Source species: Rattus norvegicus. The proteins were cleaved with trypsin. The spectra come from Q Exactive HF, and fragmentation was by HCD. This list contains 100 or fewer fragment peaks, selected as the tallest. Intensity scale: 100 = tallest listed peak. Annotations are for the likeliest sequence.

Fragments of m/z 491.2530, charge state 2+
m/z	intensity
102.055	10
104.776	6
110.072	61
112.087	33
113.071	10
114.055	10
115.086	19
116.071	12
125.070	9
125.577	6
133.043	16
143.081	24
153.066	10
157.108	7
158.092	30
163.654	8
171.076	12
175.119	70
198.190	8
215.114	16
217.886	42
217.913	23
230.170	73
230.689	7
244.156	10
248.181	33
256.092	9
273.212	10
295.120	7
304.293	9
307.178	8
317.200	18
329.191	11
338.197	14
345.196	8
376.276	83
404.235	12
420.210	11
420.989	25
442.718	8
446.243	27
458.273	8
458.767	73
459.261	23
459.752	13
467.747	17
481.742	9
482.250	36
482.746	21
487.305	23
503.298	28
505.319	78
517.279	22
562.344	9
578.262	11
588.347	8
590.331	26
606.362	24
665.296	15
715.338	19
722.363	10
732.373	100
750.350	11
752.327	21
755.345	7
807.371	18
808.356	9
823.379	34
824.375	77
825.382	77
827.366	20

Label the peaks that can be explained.
- y_1 +R, 175.119
- y_5, 578.262
- y_6 +S, 665.296
- b_1 +[+229.1629]-S, 317.200
- b_2 +S, 404.235
- b_3 +V, 503.298
- b_5 +C[+57.0215]S, 750.350
- b_6 +G, 807.371
- y_1-H2O, 157.108
- y_1-NH3, 158.092
- y_2-NH3, 215.114
- a_5, 722.363
- precursor-H2O^2+, 482.250
- precursor-NH3^2+, 482.746
- R-NH3 immonium, 112.087
- C(cam) immonium, 133.043

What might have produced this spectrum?
[+229.1629]-SSVC[+57.0215]SGR (probable)

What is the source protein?
Tudor domain-containing protein 5 (Tdrd5, B4F7C4), residues 109 to 115; number of other genes with the same peptide: 1.